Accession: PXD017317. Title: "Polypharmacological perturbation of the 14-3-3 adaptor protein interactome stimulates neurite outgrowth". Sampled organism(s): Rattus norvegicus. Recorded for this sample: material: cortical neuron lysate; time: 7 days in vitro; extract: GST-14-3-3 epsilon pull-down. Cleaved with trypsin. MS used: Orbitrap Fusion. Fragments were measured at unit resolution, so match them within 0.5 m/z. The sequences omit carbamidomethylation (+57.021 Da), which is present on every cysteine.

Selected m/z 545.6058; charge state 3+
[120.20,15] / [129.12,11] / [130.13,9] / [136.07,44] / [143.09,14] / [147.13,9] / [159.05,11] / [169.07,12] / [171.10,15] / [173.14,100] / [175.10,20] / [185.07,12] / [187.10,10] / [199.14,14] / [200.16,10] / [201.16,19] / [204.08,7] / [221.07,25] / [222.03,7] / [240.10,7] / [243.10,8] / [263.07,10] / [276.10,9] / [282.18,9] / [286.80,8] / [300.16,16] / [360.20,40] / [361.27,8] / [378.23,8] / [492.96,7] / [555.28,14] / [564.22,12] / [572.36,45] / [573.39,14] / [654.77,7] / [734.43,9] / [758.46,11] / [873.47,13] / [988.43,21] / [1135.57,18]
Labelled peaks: 120.20 = immonium F, 173.14 = a2, 175.10 = y1, 201.16 = b2, 286.80 = y5++, 360.20 = y3, 361.27 = y3 M+1, 555.28 = y5-NH3, 572.36 = y5, 573.39 = y5 M+1, 758.46 = y7, 873.47 = y8, 988.43 = y9, 1135.57 = y10
Best match: SLEGIFDDSVPDGKR [99%]
Mods: none | Formula: C70H111N19O26 | Matched intensity: 53% | Cleavages seen: 8 of 14 | Protein: TIAM Rac1 associated GEF 1 (Tiam1, A0ABK0LCY7) | Position in protein: 744-758 | Taxon: Rattus norvegicus | Observed mass: 1633.796 Da | Order taken from the database: S1-L2, E3-I5, S9-V10, P11-D12, G13-K14